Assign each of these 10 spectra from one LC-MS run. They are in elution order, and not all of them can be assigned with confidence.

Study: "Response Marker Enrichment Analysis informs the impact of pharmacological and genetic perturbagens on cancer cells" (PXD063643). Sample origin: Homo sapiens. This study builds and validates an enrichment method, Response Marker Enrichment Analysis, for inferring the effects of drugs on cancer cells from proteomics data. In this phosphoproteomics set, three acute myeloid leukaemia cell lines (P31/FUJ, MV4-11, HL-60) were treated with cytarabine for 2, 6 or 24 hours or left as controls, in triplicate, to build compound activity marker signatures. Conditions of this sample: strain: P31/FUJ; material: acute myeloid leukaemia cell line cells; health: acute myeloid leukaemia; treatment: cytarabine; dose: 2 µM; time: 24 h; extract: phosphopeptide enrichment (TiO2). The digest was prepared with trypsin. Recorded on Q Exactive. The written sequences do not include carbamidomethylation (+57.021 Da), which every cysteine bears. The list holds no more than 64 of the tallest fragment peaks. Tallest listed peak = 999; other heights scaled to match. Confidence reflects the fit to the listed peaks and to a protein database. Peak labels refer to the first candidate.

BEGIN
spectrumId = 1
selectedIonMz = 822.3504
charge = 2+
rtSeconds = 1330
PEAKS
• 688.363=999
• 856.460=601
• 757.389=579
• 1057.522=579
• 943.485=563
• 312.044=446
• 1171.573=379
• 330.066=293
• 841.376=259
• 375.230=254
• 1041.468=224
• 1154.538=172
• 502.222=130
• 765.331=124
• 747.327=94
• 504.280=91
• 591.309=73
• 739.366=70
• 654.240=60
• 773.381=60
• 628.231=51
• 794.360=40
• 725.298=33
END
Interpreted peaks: 375.23 -> y3 +SLR; 504.28 -> y4 +E; 591.31 -> y5 +S; 688.36 -> y6 +P; 1041.47 -> y9 +SVS[Phospho]; 757.39 -> y7-H3PO4; 856.46 -> y8-H3PO4; 943.49 -> y9-H3PO4; 1057.52 -> y10-H3PO4; 1171.57 -> y11-H3PO4
Top candidate: ESSANNSVS[Phospho]PSESLR
Match confidence: near certain
Chemical formula: C61H103N20O31P; Error: +1.6 ppm; Intensity explained: 70%; Bond coverage: 5 of 14; Protein: Transducin-like enhancer protein 3 (TLE3, Q04726); Species: Homo sapiens; Neutral mass: 1642.686 Da

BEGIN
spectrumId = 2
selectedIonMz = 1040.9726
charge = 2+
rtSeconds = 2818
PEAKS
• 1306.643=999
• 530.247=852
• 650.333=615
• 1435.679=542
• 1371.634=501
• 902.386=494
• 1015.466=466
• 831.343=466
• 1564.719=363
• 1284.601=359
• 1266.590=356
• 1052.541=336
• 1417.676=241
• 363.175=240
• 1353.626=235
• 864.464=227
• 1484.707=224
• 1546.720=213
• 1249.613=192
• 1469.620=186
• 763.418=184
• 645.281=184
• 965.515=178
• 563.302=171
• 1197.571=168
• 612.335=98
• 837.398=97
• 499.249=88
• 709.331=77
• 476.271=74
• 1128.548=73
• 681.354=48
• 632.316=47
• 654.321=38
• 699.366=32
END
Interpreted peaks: 645.28 -> y5; 831.34 -> y7 +GE; 902.39 -> y8 +A; 1015.47 -> y9 +L; 1128.55 -> y10 +I; 1469.62 -> y13 +SSS[Phospho]; 499.25 -> b5; 612.34 -> b6 +L; 699.37 -> b7 +S; 1197.57 -> y11-H3PO4; 1284.60 -> y12-H3PO4; 1371.63 -> y13-H3PO4; 1484.71 -> y14-H3PO4; 681.35 -> b7-H2O
Top candidate: AAVQELSSS[Phospho]ILAGEDPEER
Match confidence: very likely
Not ruled out: AAVQELSS[Phospho]SILAGEDPEER (long shot)
Chemical formula: C83H138N23O37P; Error: -2.6 ppm; Intensity explained: 35%; Bond coverage: 8 of 18; Protein: Presenilin-1 (PSEN1, P49768); Species: Homo sapiens; Neutral mass: 2079.931 Da

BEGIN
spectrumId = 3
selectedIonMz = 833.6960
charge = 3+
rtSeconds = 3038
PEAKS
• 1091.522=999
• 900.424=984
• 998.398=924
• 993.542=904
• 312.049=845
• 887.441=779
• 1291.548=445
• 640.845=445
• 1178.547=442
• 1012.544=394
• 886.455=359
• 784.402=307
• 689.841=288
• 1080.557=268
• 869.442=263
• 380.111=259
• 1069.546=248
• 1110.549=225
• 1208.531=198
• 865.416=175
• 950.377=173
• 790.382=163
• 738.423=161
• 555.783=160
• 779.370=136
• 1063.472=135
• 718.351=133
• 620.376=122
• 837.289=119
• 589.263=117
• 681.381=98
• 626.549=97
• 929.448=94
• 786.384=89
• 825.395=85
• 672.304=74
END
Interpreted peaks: 998.40 -> y8; 1208.53 -> y10 +PI; 837.29 -> b7; 950.38 -> b8 +L; 1063.47 -> b9 +I; 589.26 -> b10^2 +N; 1291.55 -> b11 +N; 786.38 -> y7-H3PO4; 900.42 -> y8-H3PO4; 1110.55 -> y10-H3PO4; 555.78 -> y10-H3PO4^2
Top candidate: TS[Phospho]SACHILINNPINACELS[Phospho]PK
Match confidence: long shot
Not ruled out: TSS[Phospho]ACHILINNPINACELS[Phospho]PK (long shot); T[Phospho]SSACHILINNPINACELS[Phospho]PK (long shot)
Protein: Centriolar coiled-coil protein of 110 kDa (CCP110, O43303); Species: Homo sapiens; Neutral mass: 2498.066 Da

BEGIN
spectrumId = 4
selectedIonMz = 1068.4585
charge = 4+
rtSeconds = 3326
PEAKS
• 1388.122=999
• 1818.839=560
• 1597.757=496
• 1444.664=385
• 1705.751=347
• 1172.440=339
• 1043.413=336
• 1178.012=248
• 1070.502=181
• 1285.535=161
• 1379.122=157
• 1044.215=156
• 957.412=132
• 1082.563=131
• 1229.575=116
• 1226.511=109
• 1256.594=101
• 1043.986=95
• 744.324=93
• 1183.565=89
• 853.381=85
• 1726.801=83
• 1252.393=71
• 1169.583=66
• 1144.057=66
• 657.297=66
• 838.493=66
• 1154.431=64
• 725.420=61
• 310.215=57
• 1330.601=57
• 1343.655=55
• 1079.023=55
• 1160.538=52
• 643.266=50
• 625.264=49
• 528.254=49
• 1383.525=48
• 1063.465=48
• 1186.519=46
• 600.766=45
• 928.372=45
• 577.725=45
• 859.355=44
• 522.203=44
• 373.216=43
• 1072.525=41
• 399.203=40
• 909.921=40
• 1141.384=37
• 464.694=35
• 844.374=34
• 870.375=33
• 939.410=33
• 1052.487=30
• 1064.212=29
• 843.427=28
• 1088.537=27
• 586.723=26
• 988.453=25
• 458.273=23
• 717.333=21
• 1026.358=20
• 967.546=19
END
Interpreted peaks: 399.20 -> y3 +HSR; 528.25 -> y4 +E; 657.30 -> y5 +E; 744.32 -> y6 +S; 859.36 -> y7 +D; 1026.36 -> y8 +S[Phospho]; 1141.38 -> y9 +D; 1383.53 -> y11 +LE; 725.42 -> b6; 838.49 -> b7 +L; 967.55 -> b8 +E; 1082.56 -> b9 +D; 1169.58 -> b10 +S; 1343.66 -> b12 +SS; 1705.75 -> b15 +CSD; 853.38 -> b15^2; 1818.84 -> b16 +I; 909.92 -> b16^2; 1079.02 -> b19^2 +PKL; 1229.58 -> b22^2 +EGD; 1330.60 -> b24^2 +SD; 1388.12 -> b25^2 +D; 1444.66 -> b26^2 +L; 928.37 -> y8-H3PO4; 464.69 -> y8-H3PO4^2; 1043.41 -> y9-H3PO4; 522.20 -> y9-H3PO4^2; 1172.44 -> y10-H3PO4; 1252.39 -> y10-H2O; 586.72 -> y10-H3PO4^2; 1285.54 -> y11-H3PO4; 643.27 -> y11-H3PO4^2; 1178.01 -> y21-H3PO4^2; 844.37 -> b15-H2O^2; 1070.50 -> b19-NH3^2; 1379.12 -> b25-H2O^2; 1043.99 -> precursor-H3PO4^4; 1064.21 -> precursor-NH3^4
Top candidate: RPTLAWLEDSSSCSDIPKLEGDSDDLLEDS[Phospho]DSEEHSR
Match confidence: near certain
Chemical formula: C172H269N48O75PS; Error: -2.8 ppm; Intensity explained: 73%; Bond coverage: 20 of 36; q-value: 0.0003; Protein: Dual E2 ubiquitin-conjugating enzyme/E3 ubiquitin-protein ligase BIRC6 (BIRC6, Q9NR09); Species: Homo sapiens; Neutral mass: 4269.805 Da

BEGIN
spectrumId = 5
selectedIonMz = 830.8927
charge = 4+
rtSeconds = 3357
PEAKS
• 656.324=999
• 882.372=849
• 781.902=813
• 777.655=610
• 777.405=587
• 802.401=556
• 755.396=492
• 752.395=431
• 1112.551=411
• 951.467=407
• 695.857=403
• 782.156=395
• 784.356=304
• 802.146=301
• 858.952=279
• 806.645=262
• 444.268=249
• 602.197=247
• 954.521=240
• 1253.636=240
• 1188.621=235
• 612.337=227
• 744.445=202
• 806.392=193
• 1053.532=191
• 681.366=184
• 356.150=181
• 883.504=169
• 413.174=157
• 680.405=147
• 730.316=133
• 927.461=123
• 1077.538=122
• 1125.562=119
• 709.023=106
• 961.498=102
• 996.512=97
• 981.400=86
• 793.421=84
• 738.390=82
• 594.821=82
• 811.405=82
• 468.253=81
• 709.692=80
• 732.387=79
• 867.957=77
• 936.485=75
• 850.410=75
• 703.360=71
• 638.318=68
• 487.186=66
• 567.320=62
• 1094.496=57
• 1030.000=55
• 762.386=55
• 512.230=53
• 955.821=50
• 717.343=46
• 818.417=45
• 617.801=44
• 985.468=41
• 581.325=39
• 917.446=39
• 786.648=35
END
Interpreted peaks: 656.32 -> y6; 755.40 -> y7 +V; 883.50 -> y8 +K; 954.52 -> y9 +A; 617.80 -> y11^2 +S[Phospho]L; 356.15 -> b3 +PEE; 487.19 -> b4 +M; 730.32 -> b6 +DK; 1053.53 -> b9 +PLI; 1253.64 -> b11 +SL; 695.86 -> b12^2 +H; 752.40 -> b13^2 +L; 638.32 -> y6-H2O; 612.34 -> y12-H3PO4^2; 985.47 -> y18-H3PO4^2; 793.42 -> b14-NH3^2; 951.47 -> b17-H3PO4^2; 806.39 -> precursor-H3PO4^4; 806.65 -> precursor-H3PO4^4 M+1
Top candidate: PEEMDKPLISLHLVDS[Phospho]DSS[Phospho]LAKVPDEAPK
Match confidence: toss-up
Not ruled out: PEEMDKPLISLHLVDS[Phospho]DS[Phospho]SLAKVPDEAPK (long shot)
Protein: Metalloreductase STEAP3 (STEAP3, Q658P3); Species: Homo sapiens; Neutral mass: 3319.542 Da

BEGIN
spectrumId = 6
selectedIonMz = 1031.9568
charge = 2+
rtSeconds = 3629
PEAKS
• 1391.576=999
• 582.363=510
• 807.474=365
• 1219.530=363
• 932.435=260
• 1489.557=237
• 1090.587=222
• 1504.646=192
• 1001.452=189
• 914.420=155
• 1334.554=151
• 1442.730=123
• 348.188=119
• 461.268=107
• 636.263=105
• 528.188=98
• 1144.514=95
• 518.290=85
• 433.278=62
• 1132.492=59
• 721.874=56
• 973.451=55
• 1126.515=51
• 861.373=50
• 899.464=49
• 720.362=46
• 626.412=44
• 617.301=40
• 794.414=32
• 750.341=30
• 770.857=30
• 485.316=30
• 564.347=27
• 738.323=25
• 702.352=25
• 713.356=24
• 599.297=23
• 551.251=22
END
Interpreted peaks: 518.29 -> y4; 720.36 -> y6 +SD; 932.44 -> y8 +PD; 1489.56 -> y13; 348.19 -> b3 +VTF; 461.27 -> b4 +L; 702.35 -> y6-H2O; 914.42 -> y8-H2O; 1001.45 -> y9-H3PO4; 1132.49 -> y10-H3PO4; 1219.53 -> y11-H3PO4; 1334.55 -> y12-H3PO4; 1391.58 -> y13-H3PO4; 1504.65 -> y14-H3PO4; 433.28 -> a4
Top candidate: VTFLIGDSMS[Phospho]PDSDTELR
Match confidence: near certain
Chemical formula: C84H136N21O35PS; Error: +1.2 ppm; Intensity explained: 59%; Bond coverage: 6 of 17; Protein: Folliculin-interacting protein 1 (FNIP1, Q8TF40); Species: Homo sapiens; Neutral mass: 2061.899 Da

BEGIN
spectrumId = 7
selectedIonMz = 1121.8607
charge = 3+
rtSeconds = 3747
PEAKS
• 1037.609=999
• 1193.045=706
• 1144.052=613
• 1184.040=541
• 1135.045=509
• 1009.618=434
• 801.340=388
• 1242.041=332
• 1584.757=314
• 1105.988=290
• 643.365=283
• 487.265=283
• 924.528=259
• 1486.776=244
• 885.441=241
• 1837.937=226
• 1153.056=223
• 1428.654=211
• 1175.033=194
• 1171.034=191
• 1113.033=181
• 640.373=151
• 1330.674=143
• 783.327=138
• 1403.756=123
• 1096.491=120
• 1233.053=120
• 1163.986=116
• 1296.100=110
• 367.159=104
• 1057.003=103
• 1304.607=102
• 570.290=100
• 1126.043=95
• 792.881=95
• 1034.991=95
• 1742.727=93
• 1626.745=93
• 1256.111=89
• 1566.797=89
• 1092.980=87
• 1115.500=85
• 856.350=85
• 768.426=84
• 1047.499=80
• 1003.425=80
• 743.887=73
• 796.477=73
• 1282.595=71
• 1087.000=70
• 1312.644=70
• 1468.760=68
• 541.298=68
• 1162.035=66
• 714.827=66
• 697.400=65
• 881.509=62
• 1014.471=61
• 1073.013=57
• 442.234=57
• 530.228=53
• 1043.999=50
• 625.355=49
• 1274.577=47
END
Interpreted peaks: 487.27 -> y5; 856.35 -> y8 +STT[Phospho]; 1003.43 -> y9 +F; 1274.58 -> y12 +GTL; 1428.65 -> y14 +PG; 714.83 -> y14^2; 1163.99 -> y22^2; 640.37 -> b6; 697.40 -> b7 +G; 796.48 -> b8 +V; 924.53 -> b9 +Q; 1037.61 -> b10 +L; 1403.76 -> b14; 570.29 -> y6-H3PO4; 1330.67 -> y14-H3PO4; 1837.94 -> b18-H3PO4; 1009.62 -> a10; 367.16 -> internal PPGD; 530.23 -> internal PPGDY
Top candidate: RVVLGDGVQLPPGDYSTT[Phospho]PGGTLFSTT[Phospho]PGGTR
Match confidence: long shot
Not ruled out: RVVLGDGVQLPPGDYS[Phospho]TTPGGTLFSTT[Phospho]PGGTR (long shot); RVVLGDGVQLPPGDYSTT[Phospho]PGGTLFS[Phospho]TTPGGTR (long shot); RVVLGDGVQLPPGDYST[Phospho]TPGGTLFSTT[Phospho]PGGTR (long shot)
Neutral mass: 3362.560 Da

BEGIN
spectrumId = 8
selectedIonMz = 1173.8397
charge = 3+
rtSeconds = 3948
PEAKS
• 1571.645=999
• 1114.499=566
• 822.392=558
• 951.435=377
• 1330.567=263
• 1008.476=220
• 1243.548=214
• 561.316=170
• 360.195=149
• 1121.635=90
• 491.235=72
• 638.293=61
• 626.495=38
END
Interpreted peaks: 360.20 -> y4; 491.24 -> y5 +M; 822.39 -> y8 +SPF; 951.44 -> y9 +E; 1114.50 -> y10 +Y; 1243.55 -> y11 +E; 1330.57 -> y12 +S; 1571.65 -> y15-H3PO4
Top candidate: EKPSFIDLETFNAGSDVGS[Phospho]DSEYESPFMGGAR
Match confidence: very likely
Chemical formula: C149H220N37O58PS; Error: +3.2 ppm; Intensity explained: 85%; Bond coverage: 7 of 31; Protein: Zinc transporter ZIP3 (SLC39A3, Q9BRY0); Species: Homo sapiens; Neutral mass: 3518.497 Da

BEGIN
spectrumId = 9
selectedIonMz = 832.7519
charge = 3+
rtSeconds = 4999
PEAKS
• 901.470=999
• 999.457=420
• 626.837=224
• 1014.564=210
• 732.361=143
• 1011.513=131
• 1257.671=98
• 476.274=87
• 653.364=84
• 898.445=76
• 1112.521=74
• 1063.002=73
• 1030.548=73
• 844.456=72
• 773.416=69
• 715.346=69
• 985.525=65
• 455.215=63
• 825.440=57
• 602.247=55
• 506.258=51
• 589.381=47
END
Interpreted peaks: 476.27 -> y4; 999.46 -> y9; 1112.52 -> y10 +L; 732.36 -> b6; 773.42 -> y7-H3PO4; 844.46 -> y8-H3PO4; 901.47 -> y9-H3PO4; 1014.56 -> y10-H3PO4; 455.22 -> b4-NH3; 602.25 -> b5-NH3; 715.35 -> b6-NH3; 898.45 -> b8-H2O; 1011.51 -> b9-H2O; 653.36 -> internal PSILNQ
Top candidate: QLTEM[Oxidation]LPSILNQLGADS[Phospho]LTSLR
Match confidence: toss-up
Not ruled out: QLTEM[Oxidation]LPSILNQLGADSLTS[Phospho]LR (long shot); QLTEM[Oxidation]LPSILNQLGADSLT[Phospho]SLR (long shot)
Protein: Transcription factor BTF3 (BTF3, P20290); Species: Homo sapiens; Neutral mass: 2495.234 Da

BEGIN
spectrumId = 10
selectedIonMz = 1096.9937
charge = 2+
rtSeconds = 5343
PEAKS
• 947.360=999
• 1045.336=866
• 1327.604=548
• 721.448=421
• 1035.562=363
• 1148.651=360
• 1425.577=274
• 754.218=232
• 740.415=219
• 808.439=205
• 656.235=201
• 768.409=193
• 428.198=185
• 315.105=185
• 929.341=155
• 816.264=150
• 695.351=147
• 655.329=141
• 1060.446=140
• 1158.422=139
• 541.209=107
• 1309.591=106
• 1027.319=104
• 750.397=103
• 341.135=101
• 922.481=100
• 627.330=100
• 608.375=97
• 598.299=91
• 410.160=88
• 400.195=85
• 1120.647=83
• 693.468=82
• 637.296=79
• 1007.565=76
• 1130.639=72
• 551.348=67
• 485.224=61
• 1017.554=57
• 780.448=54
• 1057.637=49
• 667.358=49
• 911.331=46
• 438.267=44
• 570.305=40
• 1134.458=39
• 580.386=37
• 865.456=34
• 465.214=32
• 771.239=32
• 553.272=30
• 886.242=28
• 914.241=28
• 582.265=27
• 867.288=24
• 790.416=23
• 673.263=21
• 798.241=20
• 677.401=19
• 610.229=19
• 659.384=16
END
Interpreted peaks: 1045.34 -> y8; 1158.42 -> y9 +L; 1425.58 -> y12 +PGL; 438.27 -> b5; 655.33 -> b7 +GC; 768.41 -> b8 +I; 865.46 -> b9 +P; 922.48 -> b10 +G; 1035.56 -> b11 +L; 1148.65 -> b12 +L; 947.36 -> y8-H3PO4; 1027.32 -> y8-H2O; 1060.45 -> y9-H3PO4; 1327.60 -> y12-H3PO4; 750.40 -> b8-H2O; 1017.55 -> b11-H2O; 1130.64 -> b12-H2O; 627.33 -> a7; 740.42 -> a8; 1007.57 -> a11; 1120.65 -> a12; 428.20 -> internal LPGC
Top candidate: GLGLPGCIPGLLPENS[Phospho]MDCI
Match confidence: very likely
Chemical formula: C90H150N23O32PS3; Error: +0.5 ppm; Intensity explained: 61%; Bond coverage: 7 of 19; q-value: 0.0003; Protein: Histone chaperone ASF1B (ASF1B, Q9NVP2); Species: Homo sapiens; Neutral mass: 2191.973 Da